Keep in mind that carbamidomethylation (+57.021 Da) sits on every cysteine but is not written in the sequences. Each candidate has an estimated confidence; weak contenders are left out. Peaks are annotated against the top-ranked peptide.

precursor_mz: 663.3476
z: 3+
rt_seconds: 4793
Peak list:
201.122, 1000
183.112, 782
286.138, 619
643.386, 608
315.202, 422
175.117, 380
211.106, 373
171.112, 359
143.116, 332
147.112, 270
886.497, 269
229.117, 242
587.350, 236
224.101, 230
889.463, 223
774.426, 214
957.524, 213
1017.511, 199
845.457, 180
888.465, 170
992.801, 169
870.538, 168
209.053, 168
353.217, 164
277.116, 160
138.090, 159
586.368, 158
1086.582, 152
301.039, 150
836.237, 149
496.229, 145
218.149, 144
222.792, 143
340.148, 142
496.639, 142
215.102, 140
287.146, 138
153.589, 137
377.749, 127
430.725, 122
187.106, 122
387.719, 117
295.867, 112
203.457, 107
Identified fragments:
ion	m/z
y1	147.112
y2	218.149
y3	315.202
y6	587.350
y9	886.497
y11	1086.582
b2	229.117
b3	286.138
b2-H2O	211.106
a2	201.122
Possible identities:
1) EVGLDVAAFEAGLESGKPAK (fairly confident)
Modified residues: none
Molecular formula: C88H142N22O30
Calculated mass: 1987.0262 Da
Share of listed intensity explained: 35%
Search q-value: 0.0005
Taxon: Nitrospira moscoviensis

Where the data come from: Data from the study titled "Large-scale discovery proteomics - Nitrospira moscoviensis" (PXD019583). Taxonomy: Nitrospira moscoviensis. Sample details: run type: fraction series; strain: M-1; genome: NZ_CP011801.1; material: cells; medium: NOB mineral salts medium with nitrite; setting: membrane bioreactor, steady state; extract: soluble protein fraction, high pH reversed-phase fractionated; fraction: high pH fraction 4. Digestion: trypsin. Measurements were performed with Q Exactive as the instrument.